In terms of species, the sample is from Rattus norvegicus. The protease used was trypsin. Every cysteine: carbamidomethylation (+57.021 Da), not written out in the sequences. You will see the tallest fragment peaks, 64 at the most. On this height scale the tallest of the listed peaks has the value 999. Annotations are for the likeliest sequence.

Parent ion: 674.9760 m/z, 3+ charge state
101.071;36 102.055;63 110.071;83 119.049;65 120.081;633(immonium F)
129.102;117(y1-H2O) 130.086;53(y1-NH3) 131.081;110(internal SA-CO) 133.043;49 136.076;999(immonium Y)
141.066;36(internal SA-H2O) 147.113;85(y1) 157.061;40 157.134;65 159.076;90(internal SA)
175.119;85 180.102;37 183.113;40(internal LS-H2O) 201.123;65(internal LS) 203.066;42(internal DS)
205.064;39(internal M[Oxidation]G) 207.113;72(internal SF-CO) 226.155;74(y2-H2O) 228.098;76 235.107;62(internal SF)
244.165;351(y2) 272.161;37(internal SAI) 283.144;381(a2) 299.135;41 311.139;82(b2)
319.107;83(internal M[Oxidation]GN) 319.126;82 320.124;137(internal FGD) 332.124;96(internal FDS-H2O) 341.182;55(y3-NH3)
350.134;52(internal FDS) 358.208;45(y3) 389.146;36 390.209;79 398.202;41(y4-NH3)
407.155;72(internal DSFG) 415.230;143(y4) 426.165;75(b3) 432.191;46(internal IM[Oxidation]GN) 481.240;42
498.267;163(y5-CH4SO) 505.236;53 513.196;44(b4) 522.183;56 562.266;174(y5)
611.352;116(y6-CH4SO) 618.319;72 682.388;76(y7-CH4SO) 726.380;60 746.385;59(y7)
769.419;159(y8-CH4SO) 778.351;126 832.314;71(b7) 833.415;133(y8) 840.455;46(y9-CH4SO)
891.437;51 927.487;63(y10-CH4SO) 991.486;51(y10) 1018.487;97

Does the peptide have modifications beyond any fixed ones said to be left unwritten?
Affirmative: oxidation on M15.

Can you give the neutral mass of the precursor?
The neutral mass is 2021.906 Da, from (m/z − 1.00728) × 3.

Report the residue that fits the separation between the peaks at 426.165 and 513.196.
gap=87.031; residue=serine (S); residue mass=87.032

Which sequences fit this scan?
#1 YFDSFGDLSSASAIM[Oxidation]GNPK (99%)

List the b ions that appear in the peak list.
b2, b3, b4 and b7.

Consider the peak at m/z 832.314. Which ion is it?
Ion b7 is the peak at m/z 832.314: the first 7 residues (YFDSFGD), charge 1+.

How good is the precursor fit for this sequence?
Theoretical m/z = 674.9753, thus error = +1.0 ppm.